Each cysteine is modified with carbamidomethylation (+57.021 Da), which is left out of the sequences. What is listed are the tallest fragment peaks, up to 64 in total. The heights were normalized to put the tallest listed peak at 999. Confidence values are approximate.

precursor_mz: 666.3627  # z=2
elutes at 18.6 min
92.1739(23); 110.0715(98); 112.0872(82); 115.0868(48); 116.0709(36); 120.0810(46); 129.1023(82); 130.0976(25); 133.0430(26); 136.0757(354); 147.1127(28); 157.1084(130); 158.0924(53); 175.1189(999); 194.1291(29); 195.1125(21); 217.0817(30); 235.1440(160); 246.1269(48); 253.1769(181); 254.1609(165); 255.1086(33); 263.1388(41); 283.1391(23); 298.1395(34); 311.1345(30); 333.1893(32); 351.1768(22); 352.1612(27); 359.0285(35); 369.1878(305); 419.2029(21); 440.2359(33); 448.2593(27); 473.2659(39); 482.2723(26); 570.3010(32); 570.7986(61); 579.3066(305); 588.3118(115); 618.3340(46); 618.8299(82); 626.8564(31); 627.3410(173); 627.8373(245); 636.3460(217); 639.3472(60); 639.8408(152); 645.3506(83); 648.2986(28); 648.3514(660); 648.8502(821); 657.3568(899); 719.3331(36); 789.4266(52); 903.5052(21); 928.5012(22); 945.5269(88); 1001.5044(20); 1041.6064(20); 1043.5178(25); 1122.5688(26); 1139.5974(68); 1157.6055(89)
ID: RPDGSIIRFDR (99%)
Modified residues: none
Molecular formula: C57H94N20O17
Backbone bonds with an ion: 5 of 10
Protein match: Large ribosomal subunit protein uL14 (rplN, B6EPT5)
Taxon: Aliivibrio salmonicida
Measured neutral mass: 1330.711 Da
Residues whose order the peaks leave open: G4-R8, F9-D10
Ions assigned: immonium R-NH3 at 112.0872; immonium F at 120.0810; y1-H2O at 157.1084; y1-NH3 at 158.0924; y1 at 175.1189; b2 at 254.1609; b3-H2O at 351.1768; b3-NH3 at 352.1612; b3 at 369.1878; y3-H2O at 419.2029; b8++ at 448.2593; y8-H2O++ at 473.2659; y8++ at 482.2723; b10-H2O++ at 570.3010; b10-NH3++ at 570.7986; b10++ at 579.3066; y10++ at 588.3118; p-H2O++ at 657.3568; y8-H2O at 945.5269; b10-H2O at 1139.5974; b10 at 1157.6055

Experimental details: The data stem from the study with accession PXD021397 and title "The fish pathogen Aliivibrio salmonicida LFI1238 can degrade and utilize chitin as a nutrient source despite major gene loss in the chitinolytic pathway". The analysed material came from Aliivibrio salmonicida LFI1238. Recorded for this sample: strain: LFI1238; medium: minimal medium with 1% beta-chitin as sole carbon source; time: mid-exponential phase. The protease used was trypsin. Fragmentation: HCD; instrument: Q Exactive.